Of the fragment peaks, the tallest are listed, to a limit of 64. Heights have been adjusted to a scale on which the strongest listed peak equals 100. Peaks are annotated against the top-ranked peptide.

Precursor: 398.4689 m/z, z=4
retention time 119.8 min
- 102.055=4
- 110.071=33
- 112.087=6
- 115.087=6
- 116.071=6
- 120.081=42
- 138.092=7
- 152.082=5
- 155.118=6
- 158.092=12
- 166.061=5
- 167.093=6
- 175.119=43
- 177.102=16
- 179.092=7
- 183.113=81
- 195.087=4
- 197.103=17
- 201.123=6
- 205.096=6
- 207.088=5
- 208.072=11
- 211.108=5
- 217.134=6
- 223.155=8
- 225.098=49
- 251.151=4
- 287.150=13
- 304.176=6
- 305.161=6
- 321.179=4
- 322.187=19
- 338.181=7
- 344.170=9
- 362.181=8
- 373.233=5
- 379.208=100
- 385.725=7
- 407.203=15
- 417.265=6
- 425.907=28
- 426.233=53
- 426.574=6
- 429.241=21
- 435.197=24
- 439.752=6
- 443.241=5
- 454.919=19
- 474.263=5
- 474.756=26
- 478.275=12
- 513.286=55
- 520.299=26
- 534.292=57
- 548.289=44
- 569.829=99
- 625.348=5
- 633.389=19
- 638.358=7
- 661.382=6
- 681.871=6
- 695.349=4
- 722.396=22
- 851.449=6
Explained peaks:
- 175.119: y(1) +R
- 322.187: y(2) +F
- 379.208: y(3) +G
- 478.275: y(4) +V
- 625.348: y(5) +F
- 722.396: y(6) +P
- 439.752: y(7)^2 +R
- 513.286: y(8)^2 +F
- 569.829: y(9)^2 +I
- 638.358: y(10)^2 +H
- 425.907: y(10)^3
- 681.871: y(11)^2 +S
- 454.919: y(11)^3
- 158.092: y(1)-NH3
- 304.176: y(2)-H2O
- 305.161: y(2)-NH3
- 362.181: y(3)-NH3
- 211.108: b(2)-H2O
- 435.197: b(4)-H2O
- 695.349: b(6)-H2O
- 851.449: b(7)-H2O
- 426.233: b(7)-H2O^2
- 474.756: b(8)-H2O^2
- 102.055: a(1)
- 201.123: a(2)
- 177.102: int(GF-CO)
- 197.103: int(SH-CO)
- 205.096: int(GF)
- 207.088: int(SH-H2O)
- 223.155: int(HI-CO)
- 225.098: int(SH)
- 251.151: int(HI)
- 338.181: int(SHI)
- 548.289: int(PFVGF)
- 110.071: Imm-H
- 112.087: Imm-R-NH3
- 120.081: Imm-F
Leading candidate: EVSHIFRPFVGFR
Reliability: confident
Share of listed intensity explained: 70%
Bond coverage: 11 of 12
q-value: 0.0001
Neutral mass: 1589.846 Da
Order taken from the database: E1-V2

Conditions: Digestion of the proteins employed trypsin. Data acquired on Q Exactive.